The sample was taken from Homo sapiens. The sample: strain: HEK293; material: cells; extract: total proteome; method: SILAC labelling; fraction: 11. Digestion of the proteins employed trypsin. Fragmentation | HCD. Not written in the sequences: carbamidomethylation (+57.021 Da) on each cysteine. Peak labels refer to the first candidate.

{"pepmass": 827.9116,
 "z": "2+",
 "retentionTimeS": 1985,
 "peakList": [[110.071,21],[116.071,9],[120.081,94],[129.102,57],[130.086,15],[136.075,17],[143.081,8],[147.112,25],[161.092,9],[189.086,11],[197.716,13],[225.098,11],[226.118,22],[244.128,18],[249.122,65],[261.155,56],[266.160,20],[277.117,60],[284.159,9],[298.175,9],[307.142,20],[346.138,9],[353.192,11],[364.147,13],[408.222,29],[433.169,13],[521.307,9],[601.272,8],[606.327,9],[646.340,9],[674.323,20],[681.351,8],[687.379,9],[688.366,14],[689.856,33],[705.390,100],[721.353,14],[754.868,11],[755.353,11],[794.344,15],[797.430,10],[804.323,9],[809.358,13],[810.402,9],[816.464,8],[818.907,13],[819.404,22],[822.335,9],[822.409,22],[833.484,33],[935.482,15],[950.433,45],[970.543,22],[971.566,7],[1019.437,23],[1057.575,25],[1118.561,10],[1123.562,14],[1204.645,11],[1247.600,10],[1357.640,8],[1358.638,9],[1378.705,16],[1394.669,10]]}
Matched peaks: y(6) (705.390), Imm-F (120.081), a(2) (249.122), b(2) (277.117), y(1)-18 (129.102), y(2) (261.155), b(8) (950.433), y(7) (833.484), y(12)^2 (689.856), y(3) (408.222), y(9) (1057.575), y(1) (147.112), y(8) (970.543), prec-17^2 (819.404), Imm-H (110.071), int HK (266.160), y(2)-17 (244.128), y(12) (1378.705), y(1)-17 (130.086), a(7) (794.344), y(6)-17 (688.366), prec-18^2 (818.907), b(3) (364.147), b(4)-18 (433.169), y(10) (1204.645), int SH (225.098), int SHK (353.192), b(11) (1247.600), b(12) (1394.669), b(7) (822.335), b(7)-18 (804.323), int PSL (298.175), y(4) (521.307), y(11)^2 (646.340), y(6)-18 (687.379), b(3)-18 (346.138), y(7)-17 (816.464)
Best candidate: FESSFSHKPSLFNK
Reliability: confident
Modifications: none; Calculated monoisotopic mass: 1653.8151 Da; Share of listed intensity explained: 74%; Precursor neutral mass: 1653.809 Da; Residues the ladder does not order: F1-E2, P9-S10